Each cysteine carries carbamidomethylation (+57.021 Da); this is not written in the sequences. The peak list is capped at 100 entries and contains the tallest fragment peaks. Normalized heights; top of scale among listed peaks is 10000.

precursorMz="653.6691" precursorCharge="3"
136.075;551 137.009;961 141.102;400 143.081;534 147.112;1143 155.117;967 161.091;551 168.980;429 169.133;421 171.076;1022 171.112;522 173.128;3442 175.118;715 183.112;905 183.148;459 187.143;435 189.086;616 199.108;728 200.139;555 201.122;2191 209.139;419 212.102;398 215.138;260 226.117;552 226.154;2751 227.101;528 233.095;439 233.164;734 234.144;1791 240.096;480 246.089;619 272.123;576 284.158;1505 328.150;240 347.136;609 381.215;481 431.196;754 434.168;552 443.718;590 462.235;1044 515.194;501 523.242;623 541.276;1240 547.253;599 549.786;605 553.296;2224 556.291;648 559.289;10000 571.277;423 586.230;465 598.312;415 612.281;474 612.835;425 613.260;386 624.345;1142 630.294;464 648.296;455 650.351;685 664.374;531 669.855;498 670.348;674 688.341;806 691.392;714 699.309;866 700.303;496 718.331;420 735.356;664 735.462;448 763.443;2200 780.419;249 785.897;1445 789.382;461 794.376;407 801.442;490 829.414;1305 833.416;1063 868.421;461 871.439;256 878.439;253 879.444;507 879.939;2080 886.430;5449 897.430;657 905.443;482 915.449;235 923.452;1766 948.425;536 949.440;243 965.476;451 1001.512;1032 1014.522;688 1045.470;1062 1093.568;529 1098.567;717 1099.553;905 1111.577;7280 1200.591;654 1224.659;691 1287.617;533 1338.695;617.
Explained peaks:
147.112 → y1
161.091 → int ST-CO
171.076 → int ST-H2O
171.112 → int PT-CO
173.128 → a2
183.112 → b2-H2O
189.086 → int ST
199.108 → int PT
201.122 → b2
226.154 → int PK
227.101 → int EP
233.095 → int TM
234.144 → y2
246.089 → int MN
284.158 → b3-H2O
328.150 → int PTE
347.136 → int TMN
434.168 → int STMN
443.718 → y8++
462.235 → y4
541.276 → y5-H2O
553.296 → int PKPTE
556.291 → y10++
559.289 → y5
612.835 → y11++
650.351 → int PKPTEP
669.855 → y12++
785.897 → y14++
789.382 → y7
829.414 → y15++
868.421 → y8-H2O
879.939 → y16++
886.430 → y8
923.452 → y17++
1014.522 → y9
1093.568 → y10-H2O
1111.577 → y10
1224.659 → y11
1338.695 → y12
Peptide call: LSTSTMNLPKPTEPPMSK (very strong, 99%)
Molecular formula: C84H143N21O28S2
Calculated monoisotopic mass: 1957.9853 Da
Mass error: +0.1 ppm
Explained intensity: 62%
Bonds covered: 14 of 17
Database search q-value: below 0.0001

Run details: The study covers Macaca mulatta and Rattus norvegicus. Sample conditions: material: dorsolateral prefrontal cortex; time: 15.5 years of age; age group: young; extract: heat-stable fraction, total lysate (unenriched). The protein sample was treated with trypsin for digestion. Measured on Q Exactive.